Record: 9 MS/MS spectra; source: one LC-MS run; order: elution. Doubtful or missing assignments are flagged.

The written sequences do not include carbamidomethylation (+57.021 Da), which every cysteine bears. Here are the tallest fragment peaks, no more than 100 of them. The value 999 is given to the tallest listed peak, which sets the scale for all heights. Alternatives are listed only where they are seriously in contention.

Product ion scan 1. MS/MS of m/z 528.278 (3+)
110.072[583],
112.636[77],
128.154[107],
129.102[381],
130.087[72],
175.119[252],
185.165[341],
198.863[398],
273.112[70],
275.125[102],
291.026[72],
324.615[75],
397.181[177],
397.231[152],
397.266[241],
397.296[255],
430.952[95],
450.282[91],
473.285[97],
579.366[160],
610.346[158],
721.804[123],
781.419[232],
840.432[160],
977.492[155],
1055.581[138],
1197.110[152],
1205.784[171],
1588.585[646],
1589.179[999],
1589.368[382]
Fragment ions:
110.072 → immonium H
185.165 → a2
175.119 → y1
840.432 → y7
610.346 → y5
977.492 → y8
473.285 → y4
Best hit: IVQQHHTEHQAVR
Estimated confidence: 90%
Share of listed intensity explained: 25% | Bonds covered: 5 of 12 | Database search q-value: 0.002 | Observed mass: 1581.812 Da

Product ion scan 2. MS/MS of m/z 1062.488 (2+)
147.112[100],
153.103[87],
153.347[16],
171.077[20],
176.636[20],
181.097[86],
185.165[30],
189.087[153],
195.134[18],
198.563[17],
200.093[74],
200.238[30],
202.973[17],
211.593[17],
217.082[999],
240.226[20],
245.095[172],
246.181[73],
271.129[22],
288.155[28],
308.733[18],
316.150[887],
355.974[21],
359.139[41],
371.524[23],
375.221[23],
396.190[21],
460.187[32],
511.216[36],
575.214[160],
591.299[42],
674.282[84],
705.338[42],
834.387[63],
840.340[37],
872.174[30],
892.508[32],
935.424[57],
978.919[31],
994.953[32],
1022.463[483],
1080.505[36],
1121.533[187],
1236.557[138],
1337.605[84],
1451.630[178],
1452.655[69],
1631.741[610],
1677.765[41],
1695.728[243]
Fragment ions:
217.082 → b2
316.150 → b3
1631.741 → y15-CH4SO
1022.463 → y9
1695.728 → y15
1121.533 → y10
1451.630 → y13
245.095 → internal PM(ox)
575.214 → internal PM(ox)NTD
189.087 → a2
1236.557 → y11
147.112 → y1
674.282 → internal PM(ox)NTDV
1337.605 → y12
246.181 → y2
834.387 → y7
935.424 → y8
705.338 → y6
591.299 → y5
359.139 → internal PM(ox)N
460.187 → internal PM(ox)NT
288.155 → a3
375.221 → y3
Best hit: SEVIPM(ox)NTDVSTENTDEVK
Estimated confidence: 99%
Share of listed intensity explained: 84% | Bonds covered: 15 of 18 | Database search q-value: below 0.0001 | Observed mass: 2122.961 Da

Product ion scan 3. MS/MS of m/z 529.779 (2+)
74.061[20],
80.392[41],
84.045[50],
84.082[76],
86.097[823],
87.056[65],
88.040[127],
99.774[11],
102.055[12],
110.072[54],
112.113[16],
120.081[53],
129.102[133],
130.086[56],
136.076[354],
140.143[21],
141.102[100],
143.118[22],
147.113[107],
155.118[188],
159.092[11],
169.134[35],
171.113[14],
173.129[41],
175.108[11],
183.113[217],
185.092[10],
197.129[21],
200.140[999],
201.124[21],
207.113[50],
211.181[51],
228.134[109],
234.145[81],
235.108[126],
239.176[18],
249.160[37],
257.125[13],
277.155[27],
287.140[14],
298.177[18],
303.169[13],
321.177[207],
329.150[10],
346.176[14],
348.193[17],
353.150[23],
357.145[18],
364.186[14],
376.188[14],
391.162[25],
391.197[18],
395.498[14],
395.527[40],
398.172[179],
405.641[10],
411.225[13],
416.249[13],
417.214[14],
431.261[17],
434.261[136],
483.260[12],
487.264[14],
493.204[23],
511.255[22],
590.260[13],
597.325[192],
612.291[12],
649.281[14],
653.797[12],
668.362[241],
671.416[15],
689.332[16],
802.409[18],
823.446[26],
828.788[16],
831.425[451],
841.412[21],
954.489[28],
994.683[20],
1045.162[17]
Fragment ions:
200.140 → a2
86.097 → immonium L/I
831.425 → y7
136.076 → immonium Y
668.362 → y6
183.113 → internal LS-H2O
321.177 → y3
597.325 → y5
398.172 → internal YAY
434.261 → y4
129.102 → y1-H2O
235.108 → internal YA
228.134 → b2
147.113 → y1
234.145 → y2
84.082 → immonium K-NH3
87.056 → a1
130.086 → y1-NH3
207.113 → internal YA-CO
173.129 → internal LS-CO
249.160 → internal IY-CO
277.155 → internal IY
511.255 → internal IYAY
201.124 → internal LS
391.197 → b3
348.193 → internal IYA
364.186 → internal YLS
346.176 → internal YLS-H2O
303.169 → y3-H2O
416.249 → y4-H2O
Best hit: NIYAYLSSK
Estimated confidence: 99%
Share of listed intensity explained: 77% | Bonds covered: 7 of 8 | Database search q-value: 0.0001 | Observed mass: 1057.543 Da

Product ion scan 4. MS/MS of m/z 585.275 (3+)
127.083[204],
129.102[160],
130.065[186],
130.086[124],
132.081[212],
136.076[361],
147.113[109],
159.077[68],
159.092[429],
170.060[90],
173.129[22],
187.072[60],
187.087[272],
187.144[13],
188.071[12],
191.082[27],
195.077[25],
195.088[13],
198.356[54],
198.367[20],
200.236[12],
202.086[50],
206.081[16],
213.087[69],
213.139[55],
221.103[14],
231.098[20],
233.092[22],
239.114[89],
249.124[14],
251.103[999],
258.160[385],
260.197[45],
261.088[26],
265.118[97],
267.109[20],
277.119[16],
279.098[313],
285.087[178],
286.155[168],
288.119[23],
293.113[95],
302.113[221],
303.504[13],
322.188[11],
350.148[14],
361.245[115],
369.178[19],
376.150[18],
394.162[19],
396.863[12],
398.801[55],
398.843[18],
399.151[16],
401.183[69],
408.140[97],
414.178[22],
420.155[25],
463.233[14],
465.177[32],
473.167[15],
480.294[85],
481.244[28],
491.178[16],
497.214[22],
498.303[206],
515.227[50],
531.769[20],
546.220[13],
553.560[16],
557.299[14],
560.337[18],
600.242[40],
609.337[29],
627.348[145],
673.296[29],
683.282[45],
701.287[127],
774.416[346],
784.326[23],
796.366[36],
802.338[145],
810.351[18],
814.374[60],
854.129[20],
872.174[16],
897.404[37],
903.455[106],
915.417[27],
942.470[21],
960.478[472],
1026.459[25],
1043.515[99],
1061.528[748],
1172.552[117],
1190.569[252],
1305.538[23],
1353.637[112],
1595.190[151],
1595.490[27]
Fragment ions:
251.103 → internal DY-CO
1061.528 → y9
960.478 → y8
159.092 → immonium W
258.160 → a2
136.076 → immonium Y
774.416 → y6
279.098 → internal DY
1190.569 → y10
302.113 → internal WD
498.303 → y4
286.155 → b2
129.102 → y1-H2O
627.348 → y5
130.086 → y1-NH3
1172.552 → y10-H2O
361.245 → y3
1353.637 → y11
147.113 → y1
903.455 → y7
1043.515 → y9-H2O
408.140 → internal DYE
265.118 → internal YE-CO
293.113 → internal YE
239.114 → internal HT
480.294 → y4-H2O
401.183 → b3
213.087 → internal ET-H2O
159.077 → internal TG
187.072 → internal GE
515.227 → internal FEHT
260.197 → y2
465.177 → internal WDY
609.337 → y5-H2O
481.244 → internal EHTL
288.119 → internal ETG
414.178 → internal FEH
942.470 → y8-H2O
231.098 → internal ET
267.109 → internal EH
394.162 → internal YET
376.150 → internal YET-H2O
277.119 → internal EF
249.124 → internal EF-CO
221.103 → internal HT-H2O
Best hit: VWDYETGEFEHTLK
Estimated confidence: 99%
Share of listed intensity explained: 72% | Bonds covered: 12 of 13 | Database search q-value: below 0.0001 | Observed mass: 1752.803 Da

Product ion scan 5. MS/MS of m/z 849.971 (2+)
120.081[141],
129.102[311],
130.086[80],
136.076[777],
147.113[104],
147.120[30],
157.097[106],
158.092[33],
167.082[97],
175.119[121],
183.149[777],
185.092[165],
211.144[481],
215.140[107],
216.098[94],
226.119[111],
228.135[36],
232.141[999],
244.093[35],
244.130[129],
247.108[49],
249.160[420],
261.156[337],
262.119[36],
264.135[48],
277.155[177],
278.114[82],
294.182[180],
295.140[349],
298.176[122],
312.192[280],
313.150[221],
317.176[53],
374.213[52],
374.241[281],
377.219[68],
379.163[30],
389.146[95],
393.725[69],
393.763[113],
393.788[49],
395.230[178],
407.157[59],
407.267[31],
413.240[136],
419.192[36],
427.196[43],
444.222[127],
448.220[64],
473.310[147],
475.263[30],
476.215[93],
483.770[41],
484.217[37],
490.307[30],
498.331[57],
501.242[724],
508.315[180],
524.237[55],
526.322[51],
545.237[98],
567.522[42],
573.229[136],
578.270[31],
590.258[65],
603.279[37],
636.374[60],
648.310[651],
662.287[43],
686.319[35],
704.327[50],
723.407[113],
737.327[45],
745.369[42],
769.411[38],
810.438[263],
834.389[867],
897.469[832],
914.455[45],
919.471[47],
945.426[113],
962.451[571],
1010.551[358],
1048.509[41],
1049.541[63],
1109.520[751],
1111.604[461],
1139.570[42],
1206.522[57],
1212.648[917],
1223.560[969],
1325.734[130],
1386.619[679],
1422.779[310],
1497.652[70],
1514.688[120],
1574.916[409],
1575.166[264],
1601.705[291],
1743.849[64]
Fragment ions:
1212.648 → y11
897.469 → y8
136.076 → immonium Y
1111.604 → y10
249.160 → a2
1010.551 → y9
261.156 → y2
129.102 → y1-H2O
1422.779 → y13
374.241 → y3
312.192 → internal PLT
810.438 → y7
294.182 → internal PLT-H2O
277.155 → b2
473.310 → y4
413.240 → internal PLTT
1325.734 → y12
244.130 → y2-NH3
723.407 → y6
147.113 → y1
130.086 → y1-NH3
636.374 → y5
374.213 → b3
526.322 → internal PLTTL
Best hit: LYPLTTLSSSYVINK
Estimated confidence: 99%
Share of listed intensity explained: 34% | Bonds covered: 13 of 14 | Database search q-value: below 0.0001 | Observed mass: 1697.927 Da

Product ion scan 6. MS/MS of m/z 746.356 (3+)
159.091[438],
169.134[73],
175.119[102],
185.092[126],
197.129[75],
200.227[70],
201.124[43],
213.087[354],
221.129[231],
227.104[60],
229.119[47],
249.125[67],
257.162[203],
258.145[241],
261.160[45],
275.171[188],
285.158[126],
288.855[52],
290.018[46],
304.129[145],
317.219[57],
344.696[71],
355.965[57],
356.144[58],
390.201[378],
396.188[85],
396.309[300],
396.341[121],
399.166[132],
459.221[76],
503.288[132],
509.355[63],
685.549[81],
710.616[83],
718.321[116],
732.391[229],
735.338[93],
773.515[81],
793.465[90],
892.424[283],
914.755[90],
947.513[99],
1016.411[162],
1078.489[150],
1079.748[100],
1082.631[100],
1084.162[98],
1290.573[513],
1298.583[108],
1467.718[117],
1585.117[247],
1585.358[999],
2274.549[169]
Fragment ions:
1290.573 → y10
159.091 → immonium W
390.201 → y3
892.424 → y7
258.145 → y2-NH3
732.391 → y6
257.162 → y2-H2O
275.171 → y2
1078.489 → y8
304.129 → b3-H2O
399.166 → internal PDW
503.288 → y4
285.158 → internal NGL
735.338 → b7
Best hit: SSFLENGLVPDWCTQIDQK
Estimated confidence: 90%
Share of listed intensity explained: 39% | Bonds covered: 8 of 18 | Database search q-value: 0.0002 | Observed mass: 2236.046 Da

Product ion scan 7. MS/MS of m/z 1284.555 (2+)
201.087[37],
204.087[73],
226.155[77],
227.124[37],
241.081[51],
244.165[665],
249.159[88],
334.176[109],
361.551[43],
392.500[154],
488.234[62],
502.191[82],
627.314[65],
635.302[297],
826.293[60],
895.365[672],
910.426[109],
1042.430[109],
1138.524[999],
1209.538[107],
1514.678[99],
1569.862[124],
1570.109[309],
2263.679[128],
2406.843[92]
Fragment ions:
1138.524 → y9
244.165 → y2
635.302 → y5
334.176 → b3
910.426 → y7
1514.678 → y12
249.159 → a2
226.155 → y2-H2O
488.234 → y4
201.087 → internal AE
Best hit: IYGAEEEDM(ox)TQFPMFQFEDPK
Estimated confidence: 90%
Share of listed intensity explained: 55% | Bonds covered: 7 of 20 | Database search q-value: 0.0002 | Observed mass: 2567.095 Da

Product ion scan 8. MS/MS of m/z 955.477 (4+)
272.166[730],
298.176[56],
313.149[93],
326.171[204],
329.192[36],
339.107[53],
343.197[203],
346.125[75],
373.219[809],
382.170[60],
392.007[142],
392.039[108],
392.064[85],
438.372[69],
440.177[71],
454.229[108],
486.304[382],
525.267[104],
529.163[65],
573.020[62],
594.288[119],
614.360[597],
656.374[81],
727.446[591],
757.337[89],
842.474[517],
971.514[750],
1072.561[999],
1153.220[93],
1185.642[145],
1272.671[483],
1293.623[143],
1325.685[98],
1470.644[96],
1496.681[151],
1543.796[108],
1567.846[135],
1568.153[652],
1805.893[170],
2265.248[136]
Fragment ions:
1072.561 → y9
373.219 → y3
971.514 → y8
272.166 → y2
614.360 → y5
727.446 → y6
842.474 → y7
1272.671 → y11
486.304 → y4
326.171 → internal PLD
343.197 → internal QLT
1185.642 → y10
454.229 → internal PLDQ
525.267 → internal PLDQA
313.149 → internal PQS
346.125 → internal TED
Best hit: GCPQSSIEDVESVLLDHGVPLDQASLTEDIQLTPR
Estimated confidence: 90%
Share of listed intensity explained: 70% | Bonds covered: 10 of 34 | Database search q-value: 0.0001 | Observed mass: 3817.879 Da

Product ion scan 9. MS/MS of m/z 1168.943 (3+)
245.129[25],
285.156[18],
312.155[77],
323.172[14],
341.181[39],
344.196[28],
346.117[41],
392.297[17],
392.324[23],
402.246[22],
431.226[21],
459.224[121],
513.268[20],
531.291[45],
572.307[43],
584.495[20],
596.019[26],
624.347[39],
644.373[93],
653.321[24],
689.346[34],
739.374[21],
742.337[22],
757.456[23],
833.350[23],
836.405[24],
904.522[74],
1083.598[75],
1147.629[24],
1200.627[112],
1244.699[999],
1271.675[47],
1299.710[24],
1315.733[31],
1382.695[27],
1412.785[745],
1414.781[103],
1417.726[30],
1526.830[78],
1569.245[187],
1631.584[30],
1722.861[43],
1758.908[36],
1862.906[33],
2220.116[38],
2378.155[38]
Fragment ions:
1200.627 → y10
572.307 → b5
624.347 → y5
1417.726 → y28++
1299.710 → y11
739.374 → y6
Best hit: LPFVDVATGSLGQGVSIAAGMAYVGKYIDKASYR
Estimated confidence: 60%
Observed mass: 3503.807 Da

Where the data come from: Sample: Schistosoma mansoni. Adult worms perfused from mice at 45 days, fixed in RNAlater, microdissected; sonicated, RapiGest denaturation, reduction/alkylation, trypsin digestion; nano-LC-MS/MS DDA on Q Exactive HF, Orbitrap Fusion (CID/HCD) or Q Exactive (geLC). Protease used: trypsin.